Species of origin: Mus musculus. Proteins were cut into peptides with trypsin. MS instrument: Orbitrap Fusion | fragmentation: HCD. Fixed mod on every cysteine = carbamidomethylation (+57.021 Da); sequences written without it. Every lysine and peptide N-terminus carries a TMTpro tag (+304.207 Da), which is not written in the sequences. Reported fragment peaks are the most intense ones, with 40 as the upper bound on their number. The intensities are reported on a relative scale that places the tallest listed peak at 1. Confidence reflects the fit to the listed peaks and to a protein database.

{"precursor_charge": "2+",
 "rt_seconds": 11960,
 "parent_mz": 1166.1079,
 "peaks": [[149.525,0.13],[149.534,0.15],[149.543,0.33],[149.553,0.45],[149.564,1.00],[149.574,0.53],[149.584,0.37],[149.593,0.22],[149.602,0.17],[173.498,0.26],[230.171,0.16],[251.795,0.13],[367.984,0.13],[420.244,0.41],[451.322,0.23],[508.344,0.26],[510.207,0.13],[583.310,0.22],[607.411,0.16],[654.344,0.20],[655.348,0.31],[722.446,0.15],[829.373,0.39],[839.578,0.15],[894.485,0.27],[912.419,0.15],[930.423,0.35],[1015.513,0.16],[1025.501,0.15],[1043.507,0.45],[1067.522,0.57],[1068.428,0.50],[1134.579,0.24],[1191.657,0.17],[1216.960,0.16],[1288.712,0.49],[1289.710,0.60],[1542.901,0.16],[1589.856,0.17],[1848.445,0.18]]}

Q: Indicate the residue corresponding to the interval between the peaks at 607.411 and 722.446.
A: The peaks are 115.035 apart, matching aspartate (D) with residue mass 115.027.

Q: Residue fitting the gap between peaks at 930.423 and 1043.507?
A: The difference is 113.084, which corresponds to leucine or isoleucine (L/I), residue mass 113.084.

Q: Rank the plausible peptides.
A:
- DYMDTLPPTVGDDVGK, probability 99%

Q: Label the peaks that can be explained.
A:
451.322 → y1 +K
508.344 → y2 +G
607.411 → y3 +V
722.446 → y4 +D
894.485 → y6 +GD
1191.657 → y9 +PTV
1288.712 → y10 +P
420.244 → b1 +D
583.310 → b2 +Y
829.373 → b4 +MD
930.423 → b5 +T
1043.507 → b6 +L
912.419 → b5-H2O
1025.501 → b6-H2O
1015.513 → a6
1289.710 → y10 isotope

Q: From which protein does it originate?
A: Cleavage and polyadenylation specificity factor subunit 6 (Cpsf6, Q6NVF9), residues 51 to 66.